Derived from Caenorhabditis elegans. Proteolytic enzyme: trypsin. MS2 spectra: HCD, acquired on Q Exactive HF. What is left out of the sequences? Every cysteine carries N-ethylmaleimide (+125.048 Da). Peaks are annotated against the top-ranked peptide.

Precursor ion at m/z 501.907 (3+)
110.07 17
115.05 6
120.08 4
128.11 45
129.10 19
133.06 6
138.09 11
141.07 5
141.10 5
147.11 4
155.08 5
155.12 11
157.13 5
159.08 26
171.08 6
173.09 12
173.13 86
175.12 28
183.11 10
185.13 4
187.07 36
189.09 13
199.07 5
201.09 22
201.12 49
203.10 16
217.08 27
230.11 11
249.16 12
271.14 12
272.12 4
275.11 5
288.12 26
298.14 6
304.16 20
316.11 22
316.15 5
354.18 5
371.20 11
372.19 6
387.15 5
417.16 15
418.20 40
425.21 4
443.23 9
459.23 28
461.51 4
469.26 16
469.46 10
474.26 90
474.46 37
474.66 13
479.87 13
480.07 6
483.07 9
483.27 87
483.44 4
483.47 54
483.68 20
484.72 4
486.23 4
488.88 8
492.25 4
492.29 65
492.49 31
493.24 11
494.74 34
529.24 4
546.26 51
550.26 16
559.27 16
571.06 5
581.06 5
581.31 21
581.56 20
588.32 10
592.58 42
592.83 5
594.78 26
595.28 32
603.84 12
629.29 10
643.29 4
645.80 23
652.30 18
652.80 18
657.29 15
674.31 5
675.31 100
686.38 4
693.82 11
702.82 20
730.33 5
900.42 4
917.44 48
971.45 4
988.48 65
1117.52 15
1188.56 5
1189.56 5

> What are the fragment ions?
173.13: a2, 175.12: y1, 183.11: b2-H2O, 201.12: b2, 272.12: internal-AEA, 288.12: internal-TDA, 298.14: b3-H2O, 304.16: y2, 316.11: internal-DAE, 316.15: b3, 387.15: internal-DAEA, 417.16: internal-TDAE, 418.20: y3, 425.21: internal-EAK(gg)-H2O, 443.23: internal-EAK(gg), 459.23: y6^2, 486.23: y7-NH3^2, 494.74: y7^2, 529.24: y4-NH3, 546.26: y4, 550.26: y8-H2O^2, 559.27: y8^2, 594.78: y9^2, 643.29: y10-H2O^2, 652.30: y10^2, 652.80: y10^2 13C, 657.29: y5-H2O, 675.31: y5, 693.82: y11-H2O^2, 702.82: y11^2, 900.42: y6-NH3, 917.44: y6, 971.45: y7-NH3, 988.48: y7, 1117.52: y8, 1188.56: y9, 1189.56: y9 13C

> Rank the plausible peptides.
  VTDAEAK(gg)EQNER - 99%

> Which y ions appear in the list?
y1, y2, y3, y4, y5, y6, y7, y8, y9, y10 and y11.